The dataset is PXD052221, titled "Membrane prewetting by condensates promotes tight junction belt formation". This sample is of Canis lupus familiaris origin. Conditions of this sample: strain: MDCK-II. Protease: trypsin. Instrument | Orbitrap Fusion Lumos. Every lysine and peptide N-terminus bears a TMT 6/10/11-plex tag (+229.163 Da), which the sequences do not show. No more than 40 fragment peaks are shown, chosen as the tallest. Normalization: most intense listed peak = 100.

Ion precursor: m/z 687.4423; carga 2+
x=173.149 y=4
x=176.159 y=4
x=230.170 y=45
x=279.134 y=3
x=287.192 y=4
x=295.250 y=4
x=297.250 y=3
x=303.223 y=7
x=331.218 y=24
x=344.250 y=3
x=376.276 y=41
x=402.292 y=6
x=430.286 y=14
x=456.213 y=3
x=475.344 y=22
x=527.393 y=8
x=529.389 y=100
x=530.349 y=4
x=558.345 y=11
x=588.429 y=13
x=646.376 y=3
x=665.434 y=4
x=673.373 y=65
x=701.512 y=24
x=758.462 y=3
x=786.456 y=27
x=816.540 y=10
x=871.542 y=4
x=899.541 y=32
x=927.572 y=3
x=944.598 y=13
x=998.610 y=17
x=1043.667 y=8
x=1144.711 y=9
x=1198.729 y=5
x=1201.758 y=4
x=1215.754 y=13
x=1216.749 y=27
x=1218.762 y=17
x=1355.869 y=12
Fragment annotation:
tag ion: 230.170
a1: 303.223
b1: 331.218
y1: 376.276
a2: 402.292
b2: 430.286
y2: 475.344
a3: 530.349
b3: 558.345
y3: 588.429
b4: 673.373
y4: 701.512
a5: 758.462
b5: 786.456
y5: 816.540
a6: 871.542
b6: 899.541
y6-NH3: 927.572
y6: 944.598
b7: 998.610
y7: 1043.667
Leading candidate: TVQDLLVK
Estimated confidence: 99%
Elemental formula: C57[13C]8H114N12[15N]2O17
Share of listed intensity explained: 63%
Cleavages seen: 7 of 7
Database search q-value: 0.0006
Precursor neutral mass: 1372.870 Da